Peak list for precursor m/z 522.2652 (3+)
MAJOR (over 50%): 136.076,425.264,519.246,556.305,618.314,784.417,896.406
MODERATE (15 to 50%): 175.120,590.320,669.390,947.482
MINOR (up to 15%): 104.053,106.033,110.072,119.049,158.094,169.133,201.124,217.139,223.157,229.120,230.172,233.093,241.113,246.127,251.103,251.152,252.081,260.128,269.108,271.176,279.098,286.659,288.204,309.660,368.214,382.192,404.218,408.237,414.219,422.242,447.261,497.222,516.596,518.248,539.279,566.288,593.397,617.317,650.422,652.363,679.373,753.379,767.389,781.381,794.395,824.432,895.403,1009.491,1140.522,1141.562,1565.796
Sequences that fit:
1. (+229.16)-C(+71.04)DVYDIMHLR (prob. 99%)
Protein: NADH dehydrogenase [ubiquinone] 1 alpha subcomplex subunit 9, mitochondrial (Ndufa9, Q9DC69) | Residues: 86-95 | Species: Mus musculus
Fragment annotation: 104.05 (immonium M) | 110.07 (immonium H) | 136.08 (immonium Y) | 158.09 (y(1)-NH3) | 175.12 (y(1)) | 201.12 (int(DI-CO)) | 223.16 (int(HL-CO)) | 229.12 (int(DI)) | 230.17 (cleaved tag) | 241.11 (int(MH-CO)) | 251.10 (int(YD-CO)) | 251.15 (int(HL)) | 269.11 (int(MH)) | 271.18 (y(2)-NH3) | 279.10 (int(YD)) | 288.20 (y(2)) | 382.19 (int(IMH)) | 404.22 (b(1)) | 408.24 (y(3)-NH3) | 425.26 (y(3)) | 497.22 (int(DIMH)) | 516.60 (precursor-NH3+++) | 519.25 (b(2)) | 539.28 (y(4)-NH3) | 556.31 (y(4)) | 590.32 (a(3)) | 618.31 (b(3)) | 652.36 (y(5)-NH3) | 669.39 (y(5)) | 753.38 (a(4)) | 767.39 (y(6)-NH3) | 781.38 (b(4)) | 784.42 (y(6)) | 896.41 (b(5)) | 947.48 (y(7)) | 1009.49 (b(6)) | 1140.52 (b(7))

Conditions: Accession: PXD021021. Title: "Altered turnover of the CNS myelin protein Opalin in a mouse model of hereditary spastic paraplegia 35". The sample was prepared from Mus musculus. Myelin purified from brain by sucrose gradient; acetone precipitation, DTT reduction, acrylamide alkylation, trypsin digestion, TMTsixplex labelling, OFFGEL fractionation (12 fractions), StageTip desalting; Easy-nLC C18 60 min gradient, Orbitrap Velos HCD top10. Conditions of this sample: material: brain myelin; mixed conditions: wild type and FA2H knockout at 6, 13 and 17 months. Enzyme used for proteolysis: trypsin. Tandem mass spectra were obtained on LTQ Orbitrap Velos. Charge deconvolution was applied to those fragments whose charge was readable.